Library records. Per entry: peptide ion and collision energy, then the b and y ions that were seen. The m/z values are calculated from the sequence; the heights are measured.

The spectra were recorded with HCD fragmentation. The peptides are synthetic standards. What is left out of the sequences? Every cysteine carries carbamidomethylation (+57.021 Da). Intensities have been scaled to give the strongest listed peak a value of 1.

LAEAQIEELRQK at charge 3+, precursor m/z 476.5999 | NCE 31
147.113   0.34 <y1>
185.128   1.00 <b2>
216.140   0.03 <y3++>
272.682   0.04 <y4++>
275.171   0.09 <y2>
314.171   0.09 <b3>
401.725   0.06 <y6++>
431.272   0.24 <y3>
458.267   0.32 <y7++>
522.296   0.08 <y8++>
544.357   0.21 <y4>
557.814   0.49 <y9++>
622.336   0.73 <y10++>
641.344   0.03 <b11++>
657.854   0.77 <y11++>
673.399   0.31 <y5>
755.393   0.01 <b7>
802.442   0.66 <y6>
915.526   0.44 <y7>
1043.584   0.08 <y8>
1114.621   0.03 <y9>

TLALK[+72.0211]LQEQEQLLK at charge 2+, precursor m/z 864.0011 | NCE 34
147.113   0.54 <y1>
215.139   1.00 <b2>
260.197   0.48 <y2>
286.176   0.97 <b3>
373.281   0.12 <y3>
399.260   0.14 <b4>
501.340   0.16 <y4>
599.376   0.11 <b5>
613.835   0.02 <b10++>
630.382   0.14 <y5>
712.460   0.03 <b6>
758.441   0.10 <y6>
840.519   0.02 <b7>
887.483   0.31 <y7>
1015.542   0.32 <y8>
1128.626   0.44 <y9>
1226.663   0.03 <b10>
1328.742   0.14 <y10>
1512.863   0.02 <y12>

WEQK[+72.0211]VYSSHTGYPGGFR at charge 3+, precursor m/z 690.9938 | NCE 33
175.119   0.55 <y1>
267.145   0.06 <y5++>
316.129   0.27 <b2>
436.230   0.08 <y4>
444.188   0.16 <b3>
496.241   0.14 <y9++>
533.283   0.85 <y5>
539.757   0.05 <y10++>
583.273   0.17 <y11++>
609.283   0.03 <b9++>
644.304   0.06 <b4>
664.805   0.40 <y12++>
696.346   0.15 <y6>
714.339   0.25 <y13++>
753.368   0.66 <y7>
769.849   0.03 <b12++>
814.397   0.24 <y14++>
854.416   0.77 <y8>
878.426   0.14 <y15++>
942.947   0.07 <y16++>
991.474   0.23 <y9>
1078.506   0.24 <y10>
1165.538   1.00 <y11>
1328.602   0.51 <y12>
1427.670   0.20 <y13>

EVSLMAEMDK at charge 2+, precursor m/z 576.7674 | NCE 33
147.113   0.22 <y1>
229.118   0.25 <b2>
262.140   0.24 <y2>
316.150   0.06 <b3>
393.180   0.39 <y3>
522.223   0.24 <y4>
593.260   0.73 <y5>
724.300   1.00 <y6>
837.384   0.22 <y7>
924.417   0.93 <y8>
1023.485   0.03 <y9>

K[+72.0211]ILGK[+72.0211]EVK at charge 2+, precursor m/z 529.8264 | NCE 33
147.113   0.16 <y1>
246.181   0.06 <y2>
288.174   0.01 <y4++>
314.207   0.16 <b2>
373.226   0.01 <y6++>
375.224   0.05 <y3>
407.239   0.01 <b6++>
427.292   0.04 <b3>
484.313   0.01 <b4>
575.340   0.04 <y4>
632.361   0.31 <y5>
684.429   0.01 <b5>
745.445   1.00 <y6>
858.529   0.27 <y7>

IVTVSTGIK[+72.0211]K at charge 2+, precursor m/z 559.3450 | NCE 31
147.113   0.14 <y1>
213.160   0.01 <b2>
314.207   0.37 <b3>
353.211   0.01 <y6++>
402.745   0.03 <y7++>
460.313   0.04 <y3>
502.803   0.44 <y9++>
517.334   0.13 <y4>
601.356   0.01 <b6>
658.377   0.05 <b7>
771.461   0.01 <b8>
804.483   1.00 <y7>
971.577   0.01 <b9>
1004.599   0.15 <y9>

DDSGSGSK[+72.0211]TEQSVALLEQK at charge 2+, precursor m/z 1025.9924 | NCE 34
147.113   0.73 <y1>
231.061   0.30 <b2>
275.171   1.00 <y2>
404.214   0.50 <y3>
517.298   0.95 <y4>
701.419   0.57 <y6>
800.488   0.35 <y7>
824.389   0.35 <b16++>
887.520   0.53 <y8>

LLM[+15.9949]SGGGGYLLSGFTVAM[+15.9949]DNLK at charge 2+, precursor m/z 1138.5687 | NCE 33
147.113   0.65 <y1>
227.175   1.00 <b2>
260.197   0.27 <y2>
374.211   0.47 <b3>
374.240   0.62 <y3>
489.267   0.60 <y4>
636.302   0.61 <y5>
689.329   0.21 <b8>
707.339   0.66 <y6>
806.408   0.26 <y7>
907.455   0.63 <y8>
908.451   0.32 <y18++>
1111.545   0.39 <y10>
1198.577   0.45 <y11>
1311.661   0.34 <y12>

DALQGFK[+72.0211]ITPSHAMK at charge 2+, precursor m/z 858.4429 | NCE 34
147.113   0.11 <y1>
187.071   0.42 <b2>
278.153   0.08 <y2>
300.155   0.35 <b3>
349.190   0.13 <y3>
428.214   0.06 <b4>
485.235   0.10 <b5>
486.249   0.22 <y4>
573.281   0.10 <y5>
632.304   0.06 <b6>
670.334   1.00 <y6>
765.411   0.03 <y13++>
771.382   0.74 <y7>
832.420   0.06 <b7>
884.466   0.55 <y8>
1084.582   0.51 <y9>
1231.650   0.22 <y10>
1288.672   0.78 <y11>
1367.695   0.02 <b12>
1416.730   0.12 <y12>

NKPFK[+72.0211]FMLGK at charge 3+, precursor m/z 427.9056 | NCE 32
147.113   0.94 <y1>
204.134   1.00 <y2>
243.145   0.58 <b2>
317.218   0.78 <y3>
340.198   0.06 <b3>
344.195   0.18 <b5++>
398.225   0.17 <y6++>
448.259   0.79 <y4>
487.266   0.09 <b4>
520.286   0.36 <y8++>
584.333   0.10 <y9++>
595.327   0.99 <y5>
687.382   0.06 <b5>
795.443   0.13 <y6>
834.451   0.11 <b6>
942.512   0.12 <y7>
1039.564   0.02 <y8>

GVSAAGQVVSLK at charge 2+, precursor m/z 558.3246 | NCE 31
147.113   0.76 <y1>
157.097   0.95 <b2>
244.129   0.32 <b3>
260.197   0.24 <y2>
315.166   0.23 <b4>
347.229   0.47 <y3>
386.203   0.19 <b5>
446.297   0.50 <y4>
545.366   0.22 <y5>
673.424   0.10 <y6>
730.446   0.93 <y7>
801.483   1.00 <y8>
872.520   0.16 <y9>
959.552   0.72 <y10>

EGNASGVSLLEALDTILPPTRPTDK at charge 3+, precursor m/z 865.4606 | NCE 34
147.113   0.07 <y1>
187.071   0.02 <b2>
301.114   0.15 <b3>
372.151   0.03 <b4>
407.725   0.02 <y7++>
456.251   0.21 <y8++>
615.273   0.03 <b7>
702.305   0.02 <b8>
814.442   0.08 <y7>
911.495   1.00 <y8>
990.554   0.06 <y18++>
1024.579   0.25 <y9>
1057.516   0.03 <b11>
1112.115   0.03 <y21++>
1137.663   0.08 <y10>
1238.710   0.08 <y11>
1353.737   0.16 <y12>
1466.821   0.06 <y13>
1537.858   0.06 <y14>
1666.901   0.03 <y15>
1779.985   0.03 <y16>

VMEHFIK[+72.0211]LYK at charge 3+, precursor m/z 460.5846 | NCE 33
147.113   0.53 <y1>
231.116   0.03 <b2>
249.112   0.02 <b4++>
310.176   0.72 <y2>
423.260   0.35 <y3>
497.218   0.09 <b4>
510.797   1.00 <y7++>
575.319   0.07 <y8++>
623.376   0.55 <y4>
640.839   0.28 <y9++>
644.286   0.10 <b5>
736.460   0.56 <y5>
757.370   0.07 <b6>
883.529   0.90 <y6>
957.486   0.03 <b7>
1020.588   0.24 <y7>
1149.630   0.08 <y8>